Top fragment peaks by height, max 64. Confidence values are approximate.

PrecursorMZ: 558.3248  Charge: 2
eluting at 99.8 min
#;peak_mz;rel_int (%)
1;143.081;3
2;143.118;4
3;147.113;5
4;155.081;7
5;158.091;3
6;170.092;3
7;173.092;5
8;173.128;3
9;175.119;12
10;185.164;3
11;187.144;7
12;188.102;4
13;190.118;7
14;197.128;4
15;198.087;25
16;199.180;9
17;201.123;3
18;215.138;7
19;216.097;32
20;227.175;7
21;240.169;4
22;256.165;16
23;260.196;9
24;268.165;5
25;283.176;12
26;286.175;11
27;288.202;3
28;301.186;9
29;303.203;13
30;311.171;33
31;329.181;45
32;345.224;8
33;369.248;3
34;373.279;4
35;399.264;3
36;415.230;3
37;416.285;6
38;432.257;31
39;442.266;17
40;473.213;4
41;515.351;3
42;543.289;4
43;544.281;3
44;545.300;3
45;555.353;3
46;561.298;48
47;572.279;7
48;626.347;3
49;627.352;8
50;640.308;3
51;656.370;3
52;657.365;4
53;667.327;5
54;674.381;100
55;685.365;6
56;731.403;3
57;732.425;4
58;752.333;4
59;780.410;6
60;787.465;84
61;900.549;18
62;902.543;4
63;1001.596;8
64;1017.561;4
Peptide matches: {"[Carbamyl]-ATLLLESGIR": "secure"}
Theoretical neutral mass: 1114.6346 Da
Precursor mass error: +0.4 ppm
Order taken from the database: none
Peak identities: 175.12 -> y1 | 288.20 -> y2 | 345.22 -> y3 | 432.26 -> y4 | 561.30 -> y5 | 674.38 -> y6 | 787.47 -> y7 | 900.55 -> y8 | 1001.60 -> y9 | 216.10 -> b2 | 329.18 -> b3 | 442.27 -> b4 | 555.35 -> b5 | 158.09 -> y1-NH3 | 415.23 -> y4-NH3 | 543.29 -> y5-H2O | 656.37 -> y6-H2O | 198.09 -> b2-H2O | 311.17 -> b3-H2O | 188.10 -> a2 | 301.19 -> a3 | 187.14 -> internal TL-CO | 197.13 -> internal TL-H2O | 199.18 -> internal LL-CO | 215.14 -> internal TL | 227.18 -> internal LL

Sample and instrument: The sample is from Homo sapiens. Recorded for this sample: strain: NB4; material: cells; medium: RPMI-1640; method: label-free nanoLC-MS/MS, Q Exactive, Top10 HCD. Proteins were cut into peptides with trypsin. Frag. method: HCD.